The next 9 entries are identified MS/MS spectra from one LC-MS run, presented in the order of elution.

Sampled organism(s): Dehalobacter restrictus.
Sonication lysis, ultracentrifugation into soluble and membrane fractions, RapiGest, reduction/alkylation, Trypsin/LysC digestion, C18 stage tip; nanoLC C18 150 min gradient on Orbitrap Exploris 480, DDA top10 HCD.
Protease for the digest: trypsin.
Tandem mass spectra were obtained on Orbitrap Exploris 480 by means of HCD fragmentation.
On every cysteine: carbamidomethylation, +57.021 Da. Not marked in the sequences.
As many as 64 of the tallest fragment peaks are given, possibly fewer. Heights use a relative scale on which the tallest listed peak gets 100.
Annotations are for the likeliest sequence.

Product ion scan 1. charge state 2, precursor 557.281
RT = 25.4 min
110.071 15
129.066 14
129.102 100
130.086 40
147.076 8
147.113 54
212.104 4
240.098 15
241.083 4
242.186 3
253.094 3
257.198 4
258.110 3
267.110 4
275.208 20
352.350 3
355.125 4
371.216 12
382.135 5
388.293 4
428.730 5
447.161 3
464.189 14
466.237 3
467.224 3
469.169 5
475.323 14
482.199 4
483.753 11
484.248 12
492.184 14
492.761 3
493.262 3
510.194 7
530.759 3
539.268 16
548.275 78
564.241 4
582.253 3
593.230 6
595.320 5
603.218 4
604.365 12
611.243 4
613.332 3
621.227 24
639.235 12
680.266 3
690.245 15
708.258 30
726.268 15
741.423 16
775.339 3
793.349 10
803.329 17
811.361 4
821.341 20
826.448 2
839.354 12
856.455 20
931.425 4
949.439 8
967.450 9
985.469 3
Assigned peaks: y1 = 147.113 | y2 = 275.208 | y3 = 388.293 | y4 = 475.323 | y5 = 604.365 | y6 = 741.423 | y6²⁺ = 371.216 | y7 = 856.455 | y7²⁺ = 428.730 | y8²⁺ = 492.761 | b2 = 258.110 | b4 = 510.194 | b5 = 639.235 | b6 = 726.268 | b7 = 839.354 | b8 = 967.450 | y1-H2O = 129.102 | y1-NH3 = 130.086 | y2-H2O = 257.198 | y8-H2O²⁺ = 483.753 | y8-NH3²⁺ = 484.248 | b2-H2O = 240.098 | b2-NH3 = 241.083 | b3-H2O = 355.125 | b4-H2O = 492.184 | b5-H2O = 621.227 | b6-H2O = 708.258 | b7-H2O = 821.341 | b8-H2O = 949.439 | a4 = 482.199 | a5 = 611.243 | a7 = 811.361 | p-H2O²⁺ = 548.275 | int. LK = 242.186 | int. DH = 253.094 | int. HE = 267.110 | int. DHE = 382.135 | int. HESL = 467.224 | int. DHES = 469.169 | imm(H) = 110.071 | y8²⁺ 13C = 493.262
Best candidate: EQDHESLKK
Estimated confidence: 99%
Chemical formula: C46H76N14O18 | Intensity explained: 81% | Precursor neutral mass: 1112.547 Da

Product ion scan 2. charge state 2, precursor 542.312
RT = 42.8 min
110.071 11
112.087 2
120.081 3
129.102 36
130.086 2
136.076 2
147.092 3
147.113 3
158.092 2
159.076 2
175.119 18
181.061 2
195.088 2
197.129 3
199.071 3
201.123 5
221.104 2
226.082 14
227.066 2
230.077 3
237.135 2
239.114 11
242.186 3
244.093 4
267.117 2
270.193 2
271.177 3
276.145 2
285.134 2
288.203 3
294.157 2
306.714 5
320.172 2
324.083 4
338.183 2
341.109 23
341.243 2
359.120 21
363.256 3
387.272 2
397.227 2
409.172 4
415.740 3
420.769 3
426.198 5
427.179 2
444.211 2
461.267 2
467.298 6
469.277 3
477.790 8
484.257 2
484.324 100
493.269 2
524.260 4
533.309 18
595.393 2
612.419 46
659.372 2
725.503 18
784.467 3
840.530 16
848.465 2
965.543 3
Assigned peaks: y1 = 175.119 | y2 = 288.203 | y3 = 387.272 | y4 = 484.324 | y5 = 612.419 | y5²⁺ = 306.714 | y6 = 725.503 | y6²⁺ = 363.256 | y7 = 840.530 | y7²⁺ = 420.769 | y8²⁺ = 477.790 | b2 = 244.093 | b3 = 359.120 | y1-NH3 = 158.092 | y2-H2O = 270.193 | y2-NH3 = 271.177 | y4-NH3 = 467.298 | y5-NH3 = 595.393 | y8-NH3²⁺ = 469.277 | b2-H2O = 226.082 | b2-NH3 = 227.066 | b3-H2O = 341.109 | p-H2O²⁺ = 533.309 | int. PV = 197.129 | int. ND = 230.077 | int. IK = 242.186 | imm(R-NH3) = 112.087
Best candidate: ENDIKPVIR
Estimated confidence: 99%
Chemical formula: C47H82N14O15 | Intensity explained: 70% | Precursor neutral mass: 1082.609 Da

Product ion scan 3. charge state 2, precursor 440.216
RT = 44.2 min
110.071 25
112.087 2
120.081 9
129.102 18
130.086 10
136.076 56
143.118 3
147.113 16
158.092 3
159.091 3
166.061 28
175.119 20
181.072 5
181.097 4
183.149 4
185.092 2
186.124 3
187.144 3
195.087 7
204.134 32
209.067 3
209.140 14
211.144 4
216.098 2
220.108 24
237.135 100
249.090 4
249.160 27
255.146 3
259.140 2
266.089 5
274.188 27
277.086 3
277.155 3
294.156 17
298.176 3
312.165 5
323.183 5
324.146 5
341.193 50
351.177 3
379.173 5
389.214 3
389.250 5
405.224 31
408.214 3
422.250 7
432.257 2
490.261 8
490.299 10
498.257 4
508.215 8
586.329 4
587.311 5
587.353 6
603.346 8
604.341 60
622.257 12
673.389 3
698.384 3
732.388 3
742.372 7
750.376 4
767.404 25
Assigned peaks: y1 = 175.119 | y2 = 274.188 | y3 = 389.214 | y4 = 490.261 | y5 = 603.346 | y6 = 732.388 | b2 = 277.086 | y1-NH3 = 158.092 | a2 = 249.090 | p-CH4SO²⁺ = 408.214 | imm(R-NH3) = 112.087
Best candidate: M[Oxidation]EITDVR
Estimated confidence: 90%
Chemical formula: C35H62N10O14S | Intensity explained: 10% | Precursor neutral mass: 878.417 Da

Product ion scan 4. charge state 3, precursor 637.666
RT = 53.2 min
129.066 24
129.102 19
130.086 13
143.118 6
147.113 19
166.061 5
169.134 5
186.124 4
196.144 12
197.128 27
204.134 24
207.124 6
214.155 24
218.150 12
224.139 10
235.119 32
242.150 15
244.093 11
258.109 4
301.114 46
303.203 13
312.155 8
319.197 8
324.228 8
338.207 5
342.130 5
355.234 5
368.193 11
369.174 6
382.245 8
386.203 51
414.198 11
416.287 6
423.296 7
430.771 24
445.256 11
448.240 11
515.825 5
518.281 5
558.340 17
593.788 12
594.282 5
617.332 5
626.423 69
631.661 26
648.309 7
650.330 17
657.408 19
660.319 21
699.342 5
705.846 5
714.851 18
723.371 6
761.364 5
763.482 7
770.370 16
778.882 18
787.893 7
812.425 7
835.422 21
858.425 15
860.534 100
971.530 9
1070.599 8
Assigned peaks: y1 = 147.113 | y2 = 218.150 | y3 = 319.197 | y4 = 448.240 | y6 = 660.319 | y7 = 761.364 | y8 = 858.425 | y11²⁺ = 593.788 | y12²⁺ = 650.330 | y13²⁺ = 714.851 | y14²⁺ = 778.882 | y15²⁺ = 835.422 | b2 = 242.150 | b3 = 355.234 | y1-H2O = 129.102 | y1-NH3 = 130.086 | y13-H2O²⁺ = 705.846 | y14-NH3²⁺ = 770.370 | b2-H2O = 224.139 | b3-NH3 = 338.207 | b9-H2O²⁺ = 518.281 | b11-H2O²⁺ = 617.332 | b13-H2O²⁺ = 723.371 | b14-H2O²⁺ = 787.893 | a2 = 214.155 | p-H2O³⁺ = 631.661 | int. PDE = 342.130
Best candidate: QLLQELGRDPTPDETAK
Estimated confidence: 99%
Chemical formula: C81H135N23O30 | Intensity explained: 35% | Precursor neutral mass: 1909.976 Da

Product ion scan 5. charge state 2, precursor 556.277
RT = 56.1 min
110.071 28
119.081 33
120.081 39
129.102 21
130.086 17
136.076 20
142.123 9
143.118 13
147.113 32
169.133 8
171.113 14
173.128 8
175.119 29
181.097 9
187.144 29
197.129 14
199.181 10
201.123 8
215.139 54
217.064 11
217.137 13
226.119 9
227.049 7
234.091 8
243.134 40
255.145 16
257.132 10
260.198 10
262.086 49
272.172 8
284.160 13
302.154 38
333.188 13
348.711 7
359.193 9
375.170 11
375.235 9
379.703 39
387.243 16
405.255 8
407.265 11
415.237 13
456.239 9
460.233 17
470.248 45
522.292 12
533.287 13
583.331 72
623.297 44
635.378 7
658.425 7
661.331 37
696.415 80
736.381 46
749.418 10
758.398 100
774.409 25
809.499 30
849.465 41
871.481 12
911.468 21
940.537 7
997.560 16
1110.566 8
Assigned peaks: y1 = 147.113 | y2 = 260.198 | y3 = 407.265 | y4 = 522.292 | y5 = 635.378 | y6 = 749.418 | b2 = 262.086 | y1-H2O = 129.102 | y1-NH3 = 130.086 | a2 = 234.091 | imm(F) = 120.081
Best candidate: M[Oxidation]NTNIDFLK
Estimated confidence: 90%
Other possibilities: TCIIYGMPR picked at isotope +1, 5%
The evidence is split between these peptides.
Chemical formula: C48H78N12O16S | Intensity explained: 15% | Precursor neutral mass: 1110.539 Da
Another precursor seems to contribute: LGMIILHTGR/2 at m/z 555.83, with b2 = 171.113 | y1 = 175.119 | b3 = 302.154 | y3 = 333.188 | b4 = 415.237 | y4 = 470.248 | y5 = 583.331 | y6 = 696.415 | y7 = 809.499 | y8 = 940.537 | y9 = 997.560

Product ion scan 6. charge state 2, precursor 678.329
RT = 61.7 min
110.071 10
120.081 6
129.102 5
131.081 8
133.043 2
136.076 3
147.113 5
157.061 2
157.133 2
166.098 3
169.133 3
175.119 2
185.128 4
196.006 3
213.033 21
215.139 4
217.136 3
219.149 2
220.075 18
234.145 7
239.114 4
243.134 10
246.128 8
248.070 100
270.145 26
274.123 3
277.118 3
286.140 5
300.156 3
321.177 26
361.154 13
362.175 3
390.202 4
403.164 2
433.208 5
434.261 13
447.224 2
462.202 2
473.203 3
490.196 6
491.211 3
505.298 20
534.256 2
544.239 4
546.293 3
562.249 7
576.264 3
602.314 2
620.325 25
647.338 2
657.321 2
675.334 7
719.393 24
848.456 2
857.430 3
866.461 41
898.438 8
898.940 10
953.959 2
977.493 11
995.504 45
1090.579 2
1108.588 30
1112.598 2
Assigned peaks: y1 = 147.113 | y2 = 234.145 | y3 = 321.177 | y4 = 434.261 | y5 = 505.298 | y6 = 620.325 | y7 = 719.393 | y8 = 866.461 | y9 = 995.504 | y10 = 1108.588 | b2 = 248.070 | b3 = 361.154 | b4 = 490.196 | y1-H2O = 129.102 | y6-H2O = 602.314 | y8-H2O = 848.456 | y9-H2O = 977.493 | y10-H2O = 1090.579 | a2 = 220.075 | a4 = 462.202 | int. AL-CO = 157.133 | int. AL = 185.128 | int. IE-CO = 215.139 | int. IE = 243.134 | int. CI-CO = 246.128 | int. CI = 274.123 | int. EF = 277.118 | int. VDA = 286.140 | int. DAL = 300.156 | int. IEF = 390.202 | int. CIE = 403.164 | int. FVDA = 433.208 | int. EFVD = 491.211 | imm(F) = 120.081 | imm(C(cam)) = 133.043
Best candidate: SCIEFVDALSSK
Estimated confidence: 99%
Chemical formula: C58H94N14O21S | Intensity explained: 75% | Precursor neutral mass: 1354.643 Da

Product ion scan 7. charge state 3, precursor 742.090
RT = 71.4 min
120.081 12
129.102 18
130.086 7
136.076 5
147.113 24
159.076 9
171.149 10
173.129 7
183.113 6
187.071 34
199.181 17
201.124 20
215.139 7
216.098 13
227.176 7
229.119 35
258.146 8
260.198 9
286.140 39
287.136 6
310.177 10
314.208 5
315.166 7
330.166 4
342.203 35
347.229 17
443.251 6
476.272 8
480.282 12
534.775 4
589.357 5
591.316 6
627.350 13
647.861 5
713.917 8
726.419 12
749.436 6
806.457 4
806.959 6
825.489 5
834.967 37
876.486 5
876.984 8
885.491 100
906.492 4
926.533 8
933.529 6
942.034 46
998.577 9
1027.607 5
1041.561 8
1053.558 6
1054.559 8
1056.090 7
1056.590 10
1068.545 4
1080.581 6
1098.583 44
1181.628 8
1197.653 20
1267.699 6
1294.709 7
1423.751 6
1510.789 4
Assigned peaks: y1 = 147.113 | y2 = 260.198 | y3 = 347.229 | y4 = 476.272 | y5 = 589.357 | y9 = 1027.607 | y13²⁺ = 713.917 | y14²⁺ = 749.436 | y15²⁺ = 806.457 | y16²⁺ = 834.967 | y17²⁺ = 885.491 | y18²⁺ = 942.034 | y19²⁺ = 998.577 | y20²⁺ = 1056.090 | b2 = 229.119 | b3 = 342.203 | b11 = 1041.561 | b12 = 1197.653 | b13 = 1294.709 | b13²⁺ = 647.861 | y1-H2O = 129.102 | y1-NH3 = 130.086 | y17-H2O²⁺ = 876.486 | y17-NH3²⁺ = 876.984 | y18-NH3²⁺ = 933.529 | a2 = 201.124 | a3 = 314.208 | int. TG = 159.076 | int. II-CO = 199.181 | int. IT = 215.139 | int. AGS = 216.098 | int. II = 227.176 | int. AGSV = 315.166 | int. LES = 330.166 | int. DIIT = 443.251 | y15²⁺ 13C = 806.959 | y20²⁺ 13C = 1056.590
Best candidate: LDIITGNAGSVRPVEILESLK
Estimated confidence: 99%
Chemical formula: C98H170N26O32 | Intensity explained: 65% | Precursor neutral mass: 2223.248 Da

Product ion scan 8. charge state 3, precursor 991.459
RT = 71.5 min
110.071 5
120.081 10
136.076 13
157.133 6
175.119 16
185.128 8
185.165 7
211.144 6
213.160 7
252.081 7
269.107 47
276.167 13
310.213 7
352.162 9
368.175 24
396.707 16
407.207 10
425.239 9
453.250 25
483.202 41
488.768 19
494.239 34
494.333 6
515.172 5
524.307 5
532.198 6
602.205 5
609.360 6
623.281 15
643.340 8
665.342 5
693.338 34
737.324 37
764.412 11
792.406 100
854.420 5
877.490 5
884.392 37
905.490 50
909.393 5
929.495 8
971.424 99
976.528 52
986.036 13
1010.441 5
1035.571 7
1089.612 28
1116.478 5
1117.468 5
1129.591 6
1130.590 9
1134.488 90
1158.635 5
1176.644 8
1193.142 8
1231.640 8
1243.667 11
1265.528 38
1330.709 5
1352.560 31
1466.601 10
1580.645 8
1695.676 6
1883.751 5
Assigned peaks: y1 = 175.119 | y2 = 276.167 | y3 = 407.207 | y4 = 494.239 | y5 = 623.281 | y6 = 737.324 | y7 = 884.392 | y8 = 971.424 | y9 = 1134.488 | y10 = 1265.528 | y11 = 1352.560 | y12 = 1466.601 | y13 = 1580.645 | y14 = 1695.676 | y16 = 1883.751 | b2 = 269.107 | b3 = 368.175 | b4 = 483.202 | b6 = 693.338 | b7 = 792.406 | b7²⁺ = 396.707 | b8 = 905.490 | b8²⁺ = 453.250 | b9 = 976.528 | b9²⁺ = 488.768 | b10 = 1089.612 | b11 = 1176.644 | b16²⁺ = 854.420 | y9-H2O = 1116.478 | y9-NH3 = 1117.468 | b11-H2O = 1158.635 | a6 = 665.342 | a7 = 764.412 | a8 = 877.490 | int. IA-CO = 157.133 | int. IA = 185.128 | int. LV-CO = 185.165 | int. PL = 211.144 | int. LV = 213.160 | int. PLV = 310.213 | int. HVD = 352.162 | int. VDPL = 425.239 | int. PLVIA = 494.333 | imm(H) = 110.071 | imm(F) = 120.081 | imm(Y) = 136.076
Best candidate: MHVDPLVIALSTDNNSMYSFNESMTR
Estimated confidence: 99%
Chemical formula: C126H198N34O43S3 | Intensity explained: 89% | Precursor neutral mass: 2971.355 Da

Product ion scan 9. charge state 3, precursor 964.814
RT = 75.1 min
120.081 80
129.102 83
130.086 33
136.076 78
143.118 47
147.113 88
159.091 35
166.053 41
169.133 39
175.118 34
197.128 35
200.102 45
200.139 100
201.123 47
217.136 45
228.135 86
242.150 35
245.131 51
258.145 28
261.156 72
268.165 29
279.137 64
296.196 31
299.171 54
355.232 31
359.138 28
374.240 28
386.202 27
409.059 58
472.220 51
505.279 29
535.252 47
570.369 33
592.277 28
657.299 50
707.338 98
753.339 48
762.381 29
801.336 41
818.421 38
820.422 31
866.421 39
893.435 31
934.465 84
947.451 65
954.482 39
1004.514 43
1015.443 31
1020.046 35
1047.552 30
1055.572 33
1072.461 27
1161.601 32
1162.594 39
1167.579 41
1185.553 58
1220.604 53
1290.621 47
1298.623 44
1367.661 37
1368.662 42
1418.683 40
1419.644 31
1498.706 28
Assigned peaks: y1 = 147.113 | y2 = 261.156 | y3 = 374.240 | y4 = 505.279 | y6 = 707.338 | y7 = 820.422 | y8 = 934.465 | y9 = 1047.552 | y10 = 1161.601 | y12 = 1418.683 | b2 = 228.135 | b12 = 1290.621 | y1-H2O = 129.102 | y1-NH3 = 130.086 | b8-H2O = 866.421 | a2 = 200.139 | int. IGQ = 299.171 | int. PNM[Oxidation] = 359.138 | int. IPNM[Oxidation] = 472.220 | int. PNM[Oxidation]IGQ = 657.299 | imm(F) = 120.081
Best candidate: NIPNM[Oxidation]IGQFTSALAQENINISDMINK
Estimated confidence: 90%
Chemical formula: C123H202N34O42S2 | Intensity explained: 40% | Precursor neutral mass: 2891.420 Da